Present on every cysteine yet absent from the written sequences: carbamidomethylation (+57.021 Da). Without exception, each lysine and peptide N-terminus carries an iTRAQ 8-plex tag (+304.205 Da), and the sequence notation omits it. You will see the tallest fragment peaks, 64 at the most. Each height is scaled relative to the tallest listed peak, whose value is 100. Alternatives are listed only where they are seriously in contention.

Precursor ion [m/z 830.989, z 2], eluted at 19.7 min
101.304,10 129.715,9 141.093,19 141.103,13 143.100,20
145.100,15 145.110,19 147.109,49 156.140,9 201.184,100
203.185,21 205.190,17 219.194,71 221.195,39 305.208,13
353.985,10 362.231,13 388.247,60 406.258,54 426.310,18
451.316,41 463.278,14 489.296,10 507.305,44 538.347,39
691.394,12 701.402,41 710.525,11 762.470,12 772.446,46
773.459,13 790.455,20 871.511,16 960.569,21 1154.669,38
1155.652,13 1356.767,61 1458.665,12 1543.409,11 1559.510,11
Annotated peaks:
y1 +K	451.316
y2 +S	538.347
y3 +Y	701.402
y4 +A	772.446
y5 +V	871.511
y8 +PSV	1154.669
b1 +T	406.258
b2 +T	507.305
b4 +PS	691.394
b5 +V	790.455
b7 +VA	960.569
b2-H2O	489.296
intact tag	305.208
Peptide: TTPSVVAYSK, 99%
Mods: only the fixed ones; Elemental formula: C61[13C]14H125N17[15N]2O22

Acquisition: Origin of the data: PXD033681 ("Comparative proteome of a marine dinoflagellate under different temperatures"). Organism of origin: Prorocentrum donghaiense. The sample: material: cells; medium: K medium in filtered seawater (30 psu); itraq mix: 19, 22, 25 and 28 °C, two biological replicates each. Cleavage enzyme: trypsin. MS/MS on Q Exactive, fragmentation by HCD.